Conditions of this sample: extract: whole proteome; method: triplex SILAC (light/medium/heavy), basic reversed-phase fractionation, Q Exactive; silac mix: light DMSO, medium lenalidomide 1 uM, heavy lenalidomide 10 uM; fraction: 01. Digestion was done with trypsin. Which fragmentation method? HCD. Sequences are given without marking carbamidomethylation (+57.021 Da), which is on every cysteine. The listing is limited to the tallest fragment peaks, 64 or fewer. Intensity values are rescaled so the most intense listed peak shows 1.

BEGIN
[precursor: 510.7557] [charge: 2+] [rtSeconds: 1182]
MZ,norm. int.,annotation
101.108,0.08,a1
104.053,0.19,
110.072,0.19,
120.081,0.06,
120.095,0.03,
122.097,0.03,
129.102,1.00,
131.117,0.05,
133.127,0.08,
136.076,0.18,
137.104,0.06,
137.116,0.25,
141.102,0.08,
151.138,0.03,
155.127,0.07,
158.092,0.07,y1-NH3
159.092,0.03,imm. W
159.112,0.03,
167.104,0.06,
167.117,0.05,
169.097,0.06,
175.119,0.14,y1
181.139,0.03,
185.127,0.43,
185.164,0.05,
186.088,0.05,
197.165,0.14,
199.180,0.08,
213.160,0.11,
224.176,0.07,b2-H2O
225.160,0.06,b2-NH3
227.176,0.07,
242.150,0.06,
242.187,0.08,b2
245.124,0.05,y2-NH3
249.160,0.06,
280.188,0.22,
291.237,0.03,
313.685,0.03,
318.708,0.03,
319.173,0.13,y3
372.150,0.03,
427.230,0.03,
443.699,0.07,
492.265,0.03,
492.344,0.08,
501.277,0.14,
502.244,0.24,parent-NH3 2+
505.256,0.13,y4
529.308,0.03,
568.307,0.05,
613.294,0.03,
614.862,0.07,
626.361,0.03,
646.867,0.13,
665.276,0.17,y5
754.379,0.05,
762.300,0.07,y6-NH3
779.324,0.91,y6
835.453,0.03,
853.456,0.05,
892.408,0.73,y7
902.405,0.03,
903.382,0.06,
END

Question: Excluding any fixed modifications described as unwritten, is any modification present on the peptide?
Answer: None to report.

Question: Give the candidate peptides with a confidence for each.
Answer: KLNCWGSR - 99%

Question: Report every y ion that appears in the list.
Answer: y1, y3, y4, y5, y6 and y7.

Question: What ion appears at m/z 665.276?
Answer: What appears at m/z 665.276 is y5, namely the last 5 residues (CWGSR), charge 1+.

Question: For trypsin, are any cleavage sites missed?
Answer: 1; cleavage was missed after K1.

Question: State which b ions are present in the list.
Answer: b2.